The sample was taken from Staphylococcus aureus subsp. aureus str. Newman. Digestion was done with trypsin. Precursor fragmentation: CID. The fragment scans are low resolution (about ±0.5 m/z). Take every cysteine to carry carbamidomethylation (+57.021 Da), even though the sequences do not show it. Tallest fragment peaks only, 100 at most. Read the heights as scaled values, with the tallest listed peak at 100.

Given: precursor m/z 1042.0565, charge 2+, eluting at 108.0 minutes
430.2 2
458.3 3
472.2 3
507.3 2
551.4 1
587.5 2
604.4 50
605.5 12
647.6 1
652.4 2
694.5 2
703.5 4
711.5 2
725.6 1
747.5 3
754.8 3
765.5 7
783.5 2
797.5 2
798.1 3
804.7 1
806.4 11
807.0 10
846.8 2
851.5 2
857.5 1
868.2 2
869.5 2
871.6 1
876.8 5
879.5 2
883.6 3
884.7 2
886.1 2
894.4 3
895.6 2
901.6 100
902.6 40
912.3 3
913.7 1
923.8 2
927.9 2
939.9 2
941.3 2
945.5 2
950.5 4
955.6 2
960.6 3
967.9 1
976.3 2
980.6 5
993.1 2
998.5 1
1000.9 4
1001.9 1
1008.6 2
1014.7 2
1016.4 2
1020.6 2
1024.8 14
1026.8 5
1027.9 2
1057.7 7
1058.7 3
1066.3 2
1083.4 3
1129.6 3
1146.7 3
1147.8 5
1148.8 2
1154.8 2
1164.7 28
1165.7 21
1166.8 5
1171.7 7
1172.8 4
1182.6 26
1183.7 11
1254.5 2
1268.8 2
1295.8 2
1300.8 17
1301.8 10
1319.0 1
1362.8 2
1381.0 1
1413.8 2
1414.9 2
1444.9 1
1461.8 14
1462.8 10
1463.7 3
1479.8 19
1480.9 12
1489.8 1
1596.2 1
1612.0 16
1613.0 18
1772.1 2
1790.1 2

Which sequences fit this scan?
{"AIEGTPTIENGVPTVPNVFK": 0.99}

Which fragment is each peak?
472.2 [b5], 507.3 [y4], 604.4 [y5], 605.5 [y5 M+1], 703.5 [y6], 765.5 [b8-H2O], 783.5 [b8], 806.4 [y15++], 883.6 [y8-H2O], 894.4 [b9-H2O], 901.6 [y8], 902.6 [y8 M+1], 1008.6 [b10-H2O], 1057.7 [y10], 1058.7 [y10 M+1], 1164.7 [b12-H2O], 1165.7 [b12-H2O M+1], 1171.7 [y11], 1172.8 [y11 M+1], 1182.6 [b12], 1183.7 [b12 M+1], 1300.8 [y12], 1301.8 [y12 M+1], 1362.8 [b14-H2O], 1461.8 [b15-H2O], 1479.8 [b15], 1480.9 [b15 M+1], 1612.0 [y15], 1613.0 [y15 M+1]

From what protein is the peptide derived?
Capsular polysaccharide synthesis enzyme CapF (capF, A0A0H3KDF0), residues 183 to 202.

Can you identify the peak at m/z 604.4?
The ion y5 gives the peak at m/z 604.4; it corresponds to the last 5 residues (PNVFK), charge 1+.

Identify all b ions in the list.
b5, b8, b12 and b15.